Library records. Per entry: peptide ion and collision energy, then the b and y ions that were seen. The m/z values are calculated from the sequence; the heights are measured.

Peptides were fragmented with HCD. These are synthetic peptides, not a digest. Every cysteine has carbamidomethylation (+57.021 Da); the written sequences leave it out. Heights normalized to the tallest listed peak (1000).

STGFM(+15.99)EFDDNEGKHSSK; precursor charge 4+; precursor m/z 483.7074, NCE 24
147.113 Th, 40 y1
161.092 Th, 130 y3++
189.087 Th, 150 b2
234.145 Th, 10 y2
321.177 Th, 30 y3
322.180 Th, 20 y6++
334.493 Th, 10 y9+++
372.835 Th, 20 y10+++
393.177 Th, 100 b4
421.858 Th, 80 y11+++
443.723 Th, 70 y8++
458.236 Th, 40 y4
501.236 Th, 190 y9++
513.884 Th, 120 y13+++
540.212 Th, 70 b5
558.749 Th, 1000 y10++
562.907 Th, 60 y14+++
581.914 Th, 180 y15+++
615.597 Th, 80 y16+++
632.284 Th, 460 y11++
643.352 Th, 30 y6
669.255 Th, 130 b6
696.805 Th, 290 y12++
770.323 Th, 190 y13++

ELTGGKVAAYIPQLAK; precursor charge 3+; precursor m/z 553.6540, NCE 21
243.134 Th, 80 b2
278.676 Th, 170 y5++
331.234 Th, 10 y3
335.218 Th, 40 y6++
344.182 Th, 20 b3
416.750 Th, 30 y7++
495.766 Th, 40 b10++
552.308 Th, 20 b11++
556.345 Th, 1000 y5
629.880 Th, 20 y12++
658.390 Th, 110 y13++
669.429 Th, 100 y6
708.914 Th, 430 y14++
765.456 Th, 10 y15++
827.462 Th, 30 b9
832.493 Th, 90 y7
903.530 Th, 40 y8
990.525 Th, 90 b10
1103.609 Th, 10 b11

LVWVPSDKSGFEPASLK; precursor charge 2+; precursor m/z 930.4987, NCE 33
147.113 Th, 60 y1
213.160 Th, 270 b2
260.197 Th, 40 y2
347.229 Th, 70 y3
399.239 Th, 880 b3
498.307 Th, 160 b4
515.319 Th, 370 y5
532.293 Th, 20 y10++
589.806 Th, 20 y11++
633.322 Th, 40 y12++
644.361 Th, 70 y6
673.343 Th, 30 b12++
681.849 Th, 630 y13++
731.383 Th, 140 y14++
791.430 Th, 30 y7
824.422 Th, 70 y15++
873.957 Th, 20 y16++
935.483 Th, 180 y9
1063.578 Th, 110 y10
1178.605 Th, 40 y11
1265.637 Th, 60 y12
1345.679 Th, 60 b12
1362.690 Th, 1000 y13
1461.758 Th, 60 y14
1647.838 Th, 30 y15

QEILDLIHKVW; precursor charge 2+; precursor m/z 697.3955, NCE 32
205.097 Th, 1000 y1
258.108 Th, 910 b2
304.166 Th, 280 y2
371.193 Th, 410 b3
432.261 Th, 390 y3
568.845 Th, 120 y9++
569.319 Th, 680 y4
599.304 Th, 90 b5
682.404 Th, 200 y5
712.388 Th, 160 b6
795.488 Th, 220 y6
910.515 Th, 460 y7
1023.599 Th, 430 y8
1136.683 Th, 300 y9

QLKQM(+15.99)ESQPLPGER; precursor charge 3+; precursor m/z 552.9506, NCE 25
175.119 Th, 20 y1
229.622 Th, 60 y4++
242.150 Th, 20 b2
334.690 Th, 250 y6++
361.183 Th, 10 y3
387.694 Th, 30 b6++
431.210 Th, 80 b7++
458.236 Th, 590 y4
495.240 Th, 140 b8++
543.766 Th, 40 b9++
571.320 Th, 40 y5
600.308 Th, 30 b10++
668.373 Th, 1000 y6
708.351 Th, 50 y12++
774.381 Th, 20 b6
796.431 Th, 50 y7
861.413 Th, 30 b7
883.463 Th, 20 y8
989.472 Th, 60 b8